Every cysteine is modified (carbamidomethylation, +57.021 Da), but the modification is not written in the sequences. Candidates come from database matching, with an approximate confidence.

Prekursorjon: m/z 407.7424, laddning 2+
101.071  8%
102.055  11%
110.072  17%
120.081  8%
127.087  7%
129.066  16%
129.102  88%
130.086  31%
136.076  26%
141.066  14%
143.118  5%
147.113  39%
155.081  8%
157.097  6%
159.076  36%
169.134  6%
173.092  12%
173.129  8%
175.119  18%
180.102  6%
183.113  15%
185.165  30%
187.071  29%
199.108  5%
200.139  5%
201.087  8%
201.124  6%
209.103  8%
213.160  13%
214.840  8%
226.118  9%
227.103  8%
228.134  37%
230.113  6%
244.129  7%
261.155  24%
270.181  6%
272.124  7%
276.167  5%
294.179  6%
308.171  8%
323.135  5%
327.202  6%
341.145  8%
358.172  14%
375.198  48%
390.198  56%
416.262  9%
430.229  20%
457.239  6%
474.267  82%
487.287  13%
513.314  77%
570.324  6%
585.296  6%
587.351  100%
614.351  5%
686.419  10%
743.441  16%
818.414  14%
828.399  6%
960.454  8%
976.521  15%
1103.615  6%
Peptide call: AGVIVNNK 99%
Modified residues: none | Elemental formula: C35H63N11O11 | Calculated monoisotopic mass: 813.4709 Da | Matched intensity: 48% | Backbone bonds with an ion: 7 of 7 | From protein: Large ribosomal subunit protein uL14 (RPL23, P62829) | Protein positions: 102-109 | Measured neutral mass: 813.470 Da | Peptide ends: one end was not made by the enzyme | Residues the ladder does not order: none
Labelled peaks:
| m/z | ion |
|---|---|
| 101.071 | a2 |
| 129.066 | b2 |
| 129.102 | y1-H2O |
| 130.086 | y1-NH3 |
| 147.113 | y1 |
| 200.139 | a3 |
| 228.134 | b3 |
| 244.129 | y2-NH3 |
| 261.155 | y2 |
| 270.181 | int. GVI |
| 294.179 | y5^2+ |
| 327.202 | int. IVN |
| 358.172 | y3-NH3 |
| 375.198 | y3 |
| 457.239 | y4-NH3 |
| 474.267 | y4 |
| 570.324 | y5-NH3 |
| 587.351 | y5 |
| 686.419 | y6 |
| 743.441 | y7 |

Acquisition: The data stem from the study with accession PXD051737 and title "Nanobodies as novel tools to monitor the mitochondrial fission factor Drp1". This one is from Homo sapiens. The sample: strain: U2OS; material: cell lysate pull-down (bound fraction); extract: nanotrap immunoprecipitation. Proteolysis: trypsin. The peptides were measured on Q Exactive HF. Peaks come from MaxQuant's processed lists, in which most multiply charged fragments are given as 1+.